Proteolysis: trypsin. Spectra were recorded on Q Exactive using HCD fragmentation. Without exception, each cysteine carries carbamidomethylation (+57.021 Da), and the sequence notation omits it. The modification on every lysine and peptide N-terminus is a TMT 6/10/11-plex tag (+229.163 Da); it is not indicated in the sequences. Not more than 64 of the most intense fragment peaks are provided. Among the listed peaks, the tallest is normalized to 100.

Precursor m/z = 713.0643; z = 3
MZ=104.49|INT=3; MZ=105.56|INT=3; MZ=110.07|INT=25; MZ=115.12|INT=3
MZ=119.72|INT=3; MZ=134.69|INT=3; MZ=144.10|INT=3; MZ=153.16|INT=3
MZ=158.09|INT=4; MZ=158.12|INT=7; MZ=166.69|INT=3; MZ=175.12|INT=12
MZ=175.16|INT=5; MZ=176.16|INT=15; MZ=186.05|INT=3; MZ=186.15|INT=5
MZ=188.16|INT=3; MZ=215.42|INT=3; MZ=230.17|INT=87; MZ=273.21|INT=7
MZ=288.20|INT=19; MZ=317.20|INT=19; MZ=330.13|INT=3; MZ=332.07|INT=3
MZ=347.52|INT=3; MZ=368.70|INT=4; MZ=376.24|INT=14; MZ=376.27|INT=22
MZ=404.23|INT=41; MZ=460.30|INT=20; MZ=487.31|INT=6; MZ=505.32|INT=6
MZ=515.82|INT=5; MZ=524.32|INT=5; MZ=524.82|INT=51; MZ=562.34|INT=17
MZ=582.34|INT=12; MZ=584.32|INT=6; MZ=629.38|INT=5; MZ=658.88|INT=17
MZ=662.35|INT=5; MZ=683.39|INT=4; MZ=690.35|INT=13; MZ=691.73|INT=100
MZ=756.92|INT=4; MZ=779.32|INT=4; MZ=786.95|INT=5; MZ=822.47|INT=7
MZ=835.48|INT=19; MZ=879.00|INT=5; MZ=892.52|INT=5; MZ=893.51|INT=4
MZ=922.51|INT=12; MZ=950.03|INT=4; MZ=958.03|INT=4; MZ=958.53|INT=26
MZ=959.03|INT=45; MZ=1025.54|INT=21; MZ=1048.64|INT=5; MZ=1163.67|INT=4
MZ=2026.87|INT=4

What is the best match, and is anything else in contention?
SSPM[Oxidation]VQVDEKGEK
Chance of being right: 0.99

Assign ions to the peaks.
{"parent-CH4SO(3+)": 691.73, "tag ion": 230.17, "y5(2+)": 524.82, "b2": 404.23, "y1": 376.27, "b8-CH4SO": 1025.54, "y4(2+)": 460.30, "b1": 317.20, "y3": 562.34, "a2": 376.24, "y6(2+)": 582.34, "b4-CH4SO": 584.32, "y2": 505.32, "y2-H2O": 487.31, "y5-H2O(2+)": 515.82, "y5": 1048.64, "y6": 1163.67, "b5-CH4SO": 683.39}